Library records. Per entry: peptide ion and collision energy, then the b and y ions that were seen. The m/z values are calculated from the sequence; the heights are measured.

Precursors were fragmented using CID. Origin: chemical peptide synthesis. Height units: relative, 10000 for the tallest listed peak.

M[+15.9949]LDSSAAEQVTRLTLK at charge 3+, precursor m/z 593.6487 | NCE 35
181.126 (4) y(3)++
260.197 (60) y(2)
261.127 (426) b(2)
361.245 (102) y(3)
366.242 (75) y(6)++
376.154 (295) b(3)
415.777 (99) y(7)++
463.186 (193) b(4)
474.329 (222) y(4)
479.806 (456) y(8)++
544.327 (487) y(9)++
550.218 (294) b(5)
579.846 (624) y(10)++
615.364 (1099) y(11)++
621.255 (166) b(6)
630.430 (121) y(5)
653.309 (147) b(12)++
658.880 (1184) y(12)++
692.292 (216) b(7)
702.396 (2651) y(13)++
731.477 (203) y(6)
759.910 (10000) y(14)++
760.375 (10000) b(14)++
816.452 (1393) y(15)++
816.917 (1393) b(15)++
830.546 (53) y(7)
949.393 (15) b(9)
958.604 (150) y(8)
1048.462 (15) b(10)
1087.647 (5) y(9)
1149.509 (16) b(11)
1158.684 (3) y(10)

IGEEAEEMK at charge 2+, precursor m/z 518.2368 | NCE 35
147.113 (111) y(1)
171.113 (1439) b(2)
278.153 (2386) y(2)
300.155 (1351) b(3)
304.141 (74) y(5)++
407.196 (1987) y(3)
429.198 (1859) b(4)
433.184 (1318) y(7)++
461.695 (994) y(8)++
500.235 (5190) b(5)
536.238 (2805) y(4)
607.276 (4907) y(5)
629.278 (736) b(6)
736.318 (5552) y(6)
758.320 (1696) b(7)
865.361 (6001) y(7)
889.361 (1300) b(8)
922.382 (10000) y(8)

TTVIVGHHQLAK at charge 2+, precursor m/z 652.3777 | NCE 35
203.103 (112) b(2)
218.150 (406) y(2)
302.171 (1367) b(3)
331.234 (552) y(3)
367.209 (222) y(6)++
395.720 (408) y(7)++
415.255 (1588) b(4)
423.235 (179) b(8)++
445.254 (1137) y(8)++
459.293 (1041) y(4)
487.264 (1288) b(9)++
501.796 (3066) y(9)++
514.324 (559) b(5)
543.806 (2815) b(10)++
551.330 (4524) y(10)++
571.345 (298) b(6)
579.325 (3657) b(11)++
596.352 (2439) y(5)
601.854 (739) y(11)++
708.404 (984) b(7)
733.410 (2465) y(6)
790.432 (10000) y(7)
845.463 (1436) b(8)
889.500 (6719) y(8)
973.521 (1110) b(9)
1002.584 (2319) y(9)
1086.605 (1859) b(10)
1101.653 (613) y(10)
1157.643 (1278) b(11)
1202.700 (11) y(11)

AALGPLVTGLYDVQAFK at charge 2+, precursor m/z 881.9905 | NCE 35
256.166 (12) b(3)
294.181 (228) y(2)
313.187 (163) b(4)
365.218 (442) y(3)
410.240 (155) b(5)
493.277 (581) y(4)
523.324 (783) b(6)
571.298 (11) y(10)++
592.345 (596) y(5)
620.832 (203) y(11)++
622.392 (2280) b(7)
677.374 (60) y(12)++
707.372 (1223) y(6)
723.440 (1172) b(8)
725.901 (3252) y(13)++
754.411 (2673) y(14)++
780.461 (470) b(9)
810.953 (3420) y(15)++
846.472 (106) y(16)++
870.436 (2588) y(7)
893.545 (410) b(10)
983.520 (962) y(8)
1040.541 (5098) y(9)
1056.609 (618) b(11)
1141.589 (10000) y(10)
1171.636 (290) b(12)
1240.657 (1725) y(11)
1270.704 (499) b(13)
1353.741 (196) y(12)
1398.763 (385) b(14)
1450.794 (1013) y(13)
1469.800 (295) b(15)
1507.816 (396) y(14)
1616.868 (268) b(16)
1620.900 (28) y(15)